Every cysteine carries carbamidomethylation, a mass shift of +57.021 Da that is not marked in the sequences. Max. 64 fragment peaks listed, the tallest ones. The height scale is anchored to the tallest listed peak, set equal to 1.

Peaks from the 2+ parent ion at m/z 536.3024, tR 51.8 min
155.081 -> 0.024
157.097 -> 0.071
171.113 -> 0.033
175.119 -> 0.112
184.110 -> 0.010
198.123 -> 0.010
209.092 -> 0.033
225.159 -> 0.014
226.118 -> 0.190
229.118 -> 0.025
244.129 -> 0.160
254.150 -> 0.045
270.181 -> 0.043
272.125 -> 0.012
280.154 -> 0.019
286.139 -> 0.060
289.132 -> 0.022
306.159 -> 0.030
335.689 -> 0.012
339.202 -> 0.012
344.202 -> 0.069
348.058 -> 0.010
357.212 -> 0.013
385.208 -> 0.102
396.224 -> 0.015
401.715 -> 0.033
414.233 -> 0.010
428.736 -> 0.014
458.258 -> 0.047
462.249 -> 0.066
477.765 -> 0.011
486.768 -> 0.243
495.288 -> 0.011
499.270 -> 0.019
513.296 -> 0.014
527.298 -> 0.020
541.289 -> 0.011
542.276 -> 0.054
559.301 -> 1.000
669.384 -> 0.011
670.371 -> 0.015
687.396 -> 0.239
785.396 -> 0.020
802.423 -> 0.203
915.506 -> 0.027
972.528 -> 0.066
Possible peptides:
1) VGLDKPGVMR 99%
Modifications: none | Formula: C46H82N14O13S | Error: -0.4 ppm | Share of listed intensity explained: 89% | Bond coverage: 8 of 9 | Source protein: phosphoenolpyruvate--protein phosphotransferase (SPO3034, Q5LP18) | Position in protein: 537-546 | Species: Ruegeria pomeroyi | Observed mass: 1070.590 Da
Fragment matches:
175.119 → y1 +R
306.159 → y2 +M
462.249 → y4 +GV
559.301 → y5 +P
280.154 → y5^2+
687.396 → y6 +K
344.202 → y6^2+
802.423 → y7 +D
401.715 → y7^2+
915.506 → y8 +L
458.258 → y8^2+
972.528 → y9 +G
486.768 → y9^2+
157.097 → b2 +VG
270.181 → b3 +L
385.208 → b4 +D
289.132 → y2-NH3
542.276 → y5-NH3
670.371 → y6-NH3
335.689 → y6-NH3^2+
785.396 → y7-NH3
477.765 → y9-H2O^2+
495.288 → b5-H2O
357.212 → a4
527.298 → parent-H2O^2+
155.081 → int(PG)
171.113 → int(GL)
229.118 → int(LD)
244.129 → int(DK)
254.150 → int(PGV)
286.139 → int(GLD)
414.233 → int(GLDK)

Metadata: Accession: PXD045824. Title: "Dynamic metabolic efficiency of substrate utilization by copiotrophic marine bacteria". The study covers Alteromonas macleodii and Ruegeria pomeroyi DSS-3. Conditions of this sample: strain: DSS-3; material: cells; medium: acetate. Enzyme used for proteolysis: trypsin. The data come from Orbitrap Fusion.